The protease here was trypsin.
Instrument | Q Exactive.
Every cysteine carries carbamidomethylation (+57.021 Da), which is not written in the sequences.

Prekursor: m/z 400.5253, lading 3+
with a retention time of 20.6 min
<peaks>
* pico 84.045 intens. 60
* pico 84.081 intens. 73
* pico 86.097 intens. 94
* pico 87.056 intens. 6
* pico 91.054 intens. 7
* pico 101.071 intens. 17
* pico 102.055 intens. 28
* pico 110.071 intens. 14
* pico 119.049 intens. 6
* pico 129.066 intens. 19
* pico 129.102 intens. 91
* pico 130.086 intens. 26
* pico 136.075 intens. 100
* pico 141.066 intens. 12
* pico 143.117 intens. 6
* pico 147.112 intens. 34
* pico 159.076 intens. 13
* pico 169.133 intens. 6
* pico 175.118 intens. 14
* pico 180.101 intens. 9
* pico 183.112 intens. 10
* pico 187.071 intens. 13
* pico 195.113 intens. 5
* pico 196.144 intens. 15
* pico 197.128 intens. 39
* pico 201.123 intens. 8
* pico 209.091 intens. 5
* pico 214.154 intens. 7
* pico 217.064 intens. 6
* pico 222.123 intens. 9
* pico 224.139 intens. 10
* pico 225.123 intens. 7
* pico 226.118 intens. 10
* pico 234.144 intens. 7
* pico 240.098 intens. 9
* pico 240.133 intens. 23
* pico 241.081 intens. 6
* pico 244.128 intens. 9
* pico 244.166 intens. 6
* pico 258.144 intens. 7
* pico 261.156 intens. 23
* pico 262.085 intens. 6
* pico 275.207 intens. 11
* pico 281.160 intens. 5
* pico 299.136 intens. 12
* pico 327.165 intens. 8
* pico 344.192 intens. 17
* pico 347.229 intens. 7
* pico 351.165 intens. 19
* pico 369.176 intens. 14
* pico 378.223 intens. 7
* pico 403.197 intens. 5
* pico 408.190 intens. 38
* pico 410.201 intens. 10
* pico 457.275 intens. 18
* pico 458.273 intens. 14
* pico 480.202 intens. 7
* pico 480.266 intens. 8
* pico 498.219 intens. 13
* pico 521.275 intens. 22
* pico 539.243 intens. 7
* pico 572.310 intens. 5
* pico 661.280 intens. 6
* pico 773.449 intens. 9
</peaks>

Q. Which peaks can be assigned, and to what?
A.
- y1 +K, 147.112
- y2 +N, 261.156
- y3 +M[Oxidation], 408.190
- y4 +L, 521.275
- b2 +EK, 258.144
- y1-H2O, 129.102
- y1-NH3, 130.086
- y2-NH3, 244.128
- y3-CH4SO, 344.192
- y4-CH4SO, 457.275
- b2-H2O, 240.133
- b3-H2O, 369.176
- b4-H2O, 498.219
- b5-H2O, 661.280
- a1, 102.055
- imm. E-H2O, 84.045
- imm. K-NH3, 84.081
- imm. L/I, 86.097
- imm. N, 87.056
- imm. Y, 136.075

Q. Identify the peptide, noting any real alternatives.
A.
1) EKEEYLM[Oxidation]NK (99%)

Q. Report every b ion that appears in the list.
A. b2.